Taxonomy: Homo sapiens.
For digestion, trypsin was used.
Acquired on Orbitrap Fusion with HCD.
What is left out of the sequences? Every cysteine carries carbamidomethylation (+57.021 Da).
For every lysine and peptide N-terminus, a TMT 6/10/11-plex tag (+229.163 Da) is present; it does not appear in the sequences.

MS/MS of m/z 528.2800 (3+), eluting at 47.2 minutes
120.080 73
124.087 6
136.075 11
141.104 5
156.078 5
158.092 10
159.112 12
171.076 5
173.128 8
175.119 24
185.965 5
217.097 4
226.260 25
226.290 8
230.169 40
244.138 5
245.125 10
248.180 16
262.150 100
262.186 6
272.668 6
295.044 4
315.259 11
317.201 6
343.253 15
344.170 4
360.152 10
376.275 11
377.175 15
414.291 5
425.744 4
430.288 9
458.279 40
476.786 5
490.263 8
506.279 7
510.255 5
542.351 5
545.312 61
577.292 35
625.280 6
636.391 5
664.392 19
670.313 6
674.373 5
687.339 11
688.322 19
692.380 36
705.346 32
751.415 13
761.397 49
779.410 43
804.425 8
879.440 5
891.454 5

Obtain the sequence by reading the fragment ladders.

The precursor ion at m/z 528.2800 carries charge 3+, so its neutral mass is 1581.818 Da.

y ladder from the C-terminus, baseline water + proton = 19.018:
y1 175.119: +156.101 = R
y2 262.150: +87.031 = S
y3 377.175: +115.025 = D
y4 490.263: +113.088 = L/I
y5 577.292: +87.029 = S
y6 705.346: +128.054 = Q
y7 804.425: +99.079 = V
y8 891.454: +87.029 = S
From the end of the y ladder to the whole peptide (MH+): 691.37 = a gap that this step does not resolve

b ions: N-terminus first, starting mass one proton (1.007):
b1 343.253: +342.246 = L/I with the terminal +229.16
b2 458.279: +115.026 = D
b3 545.312: +87.033 = S
b4 692.380: +147.068 = F
b5 779.410: +87.030 = S

For the matched peptide, IDSFSVQSLDSR, the calculated mass is 1581.820 Da. The mass differences alone cannot distinguish L from I.

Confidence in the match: 99%
Fragment ions:
120.080,imm F
158.092,y1-NH3
175.119,y1
230.169,intact tag
244.138,y2-H2O
245.125,y2-NH3
262.150,y2
315.259,a1
343.253,b1
344.170,y6-H2O 2+
360.152,y3-NH3
377.175,y3
430.288,a2
458.279,b2
490.263,y4
545.312,b3
577.292,y5
674.373,b4-H2O
687.339,y6-H2O
688.322,y6-NH3
692.380,b4
705.346,y6
751.415,a5
761.397,b5-H2O
779.410,b5
804.425,y7
891.454,y8